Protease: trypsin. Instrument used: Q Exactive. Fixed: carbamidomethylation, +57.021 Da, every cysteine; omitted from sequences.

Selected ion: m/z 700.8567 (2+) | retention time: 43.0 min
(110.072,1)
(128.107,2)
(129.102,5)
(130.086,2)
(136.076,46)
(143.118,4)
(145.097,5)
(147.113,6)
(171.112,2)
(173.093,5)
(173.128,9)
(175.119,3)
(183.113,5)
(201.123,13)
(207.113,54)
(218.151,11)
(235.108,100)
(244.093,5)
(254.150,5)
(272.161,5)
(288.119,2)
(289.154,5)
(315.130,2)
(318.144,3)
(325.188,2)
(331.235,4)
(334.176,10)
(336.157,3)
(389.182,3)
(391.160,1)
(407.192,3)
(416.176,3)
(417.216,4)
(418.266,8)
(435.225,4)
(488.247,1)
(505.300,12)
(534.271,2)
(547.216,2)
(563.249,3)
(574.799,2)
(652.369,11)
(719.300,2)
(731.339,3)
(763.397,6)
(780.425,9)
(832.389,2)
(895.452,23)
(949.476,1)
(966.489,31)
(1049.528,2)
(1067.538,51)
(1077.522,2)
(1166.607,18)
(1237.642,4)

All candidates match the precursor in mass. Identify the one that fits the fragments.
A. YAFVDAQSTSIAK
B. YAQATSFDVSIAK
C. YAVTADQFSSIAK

Best fit: C
Match counts for b and y ions: 7 for A, 7 for B and 16 for C.

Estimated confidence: 0.99
Ion assignments:
147.113,y1
218.151,y2
331.235,y3
418.266,y4
505.300,y5
652.369,y6
780.425,y7
895.452,y8
966.489,y9
1067.538,y10
534.271,y10++
1166.607,y11
1237.642,y12
235.108,b2
334.176,b3
435.225,b4
129.102,y1-H2O
130.086,y1-NH3
201.123,y2-NH3
763.397,y7-NH3
1049.528,y10-H2O
574.799,y11-H2O++
417.216,b4-H2O
488.247,b5-H2O
731.339,b7-H2O
207.113,a2
143.118,internal AV-CO
145.097,internal TA-CO
171.112,internal AV
173.093,internal TA
244.093,internal DQ
254.150,internal AVT-H2O
272.161,internal AVT
288.119,internal TAD
315.130,internal ADQ
391.160,internal DQF
416.176,internal TADQ
136.076,immonium Y